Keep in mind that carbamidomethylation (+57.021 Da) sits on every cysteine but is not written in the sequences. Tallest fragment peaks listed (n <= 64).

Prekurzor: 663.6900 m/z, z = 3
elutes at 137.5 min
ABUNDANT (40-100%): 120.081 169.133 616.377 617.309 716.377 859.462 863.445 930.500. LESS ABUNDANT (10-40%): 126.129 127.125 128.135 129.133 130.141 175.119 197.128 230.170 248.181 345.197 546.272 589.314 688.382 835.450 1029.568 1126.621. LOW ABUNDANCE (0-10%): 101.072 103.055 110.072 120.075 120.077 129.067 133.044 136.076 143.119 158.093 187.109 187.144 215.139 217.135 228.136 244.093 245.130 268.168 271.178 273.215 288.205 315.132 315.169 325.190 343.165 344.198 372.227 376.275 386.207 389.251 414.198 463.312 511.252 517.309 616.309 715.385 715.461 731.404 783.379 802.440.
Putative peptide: TKNGSGAVFPVAGADVQTLR with an M+1 precursor
Probability correct: 90%
Intensity explained: 47%
Backbone bonds with an ion: 12 of 19
Order not shown by the fragments: T1-A7, V8-F9
Assigned peaks:
101.072	imm(Q)
120.081	imm(F)
158.093	y1-NH3
175.119	y1
228.136	internal-GAV
244.093	internal-GAD
268.168	internal-PVA
271.178	y2-NH3
288.205	y2
315.132	internal-AGAD
315.169	internal-SGAV
325.190	internal-PVAG
344.198	internal-VFP
372.227	y3-NH3
389.251	y3
414.198	internal-ADVQ
511.252	internal-PVAGAD
517.309	y4
616.309	b7
616.377	y5
617.309	b7 13C
731.404	y6
802.440	y7
859.462	y8
930.500	y9
1029.568	y10
1126.621	y11

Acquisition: Sampled organism(s): Homo sapiens. Conditions of this sample: material: induced sputum supernatant. Peptides were fragmented with HCD.